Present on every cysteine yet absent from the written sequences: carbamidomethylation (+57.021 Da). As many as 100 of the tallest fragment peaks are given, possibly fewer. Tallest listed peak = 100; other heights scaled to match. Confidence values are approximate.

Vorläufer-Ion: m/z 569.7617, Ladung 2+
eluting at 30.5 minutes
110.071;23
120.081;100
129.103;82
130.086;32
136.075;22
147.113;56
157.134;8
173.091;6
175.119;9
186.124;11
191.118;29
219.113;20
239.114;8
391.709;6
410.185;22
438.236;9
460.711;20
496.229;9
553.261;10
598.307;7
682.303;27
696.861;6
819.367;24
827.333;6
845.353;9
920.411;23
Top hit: FATHEDGSFK
Chance of being right: 99%
PTMs: none | Theoretical neutral mass: 1137.5091 Da | Mass error: -0.2 ppm | Backbone bonds with an ion: 8 of 9 | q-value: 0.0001 | Protein's organism: Solanum lycopersicum | Observed mass: 1137.509 Da
Annotation:
120.081 Imm-F
129.103 y1-H2O
147.113 y1
130.086 y1-NH3
191.118 a2
682.303 y6
819.367 y7
920.411 y8
110.071 Imm-H
410.185 y7²⁺
460.711 y8²⁺
219.113 b2
553.261 y5
438.236 y4
845.353 b8
496.229 y9²⁺
239.114 int(TH)
827.333 b8-H2O
173.091 int(AT)

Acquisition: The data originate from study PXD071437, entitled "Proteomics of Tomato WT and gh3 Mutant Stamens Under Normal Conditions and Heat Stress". The material is from Solanum lycopersicum. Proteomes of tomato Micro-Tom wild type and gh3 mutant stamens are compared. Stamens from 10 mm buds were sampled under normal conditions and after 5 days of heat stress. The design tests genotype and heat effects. Stamens ground, lysed in SDT buffer, FASP tryptic digestion, nano-UPLC coupled to Q Exactive Plus orbitrap mass spectrometer. Recorded for this sample: strain: Micro-Tom; material: stamens from 10 mm floral buds. The digesting enzyme was trypsin.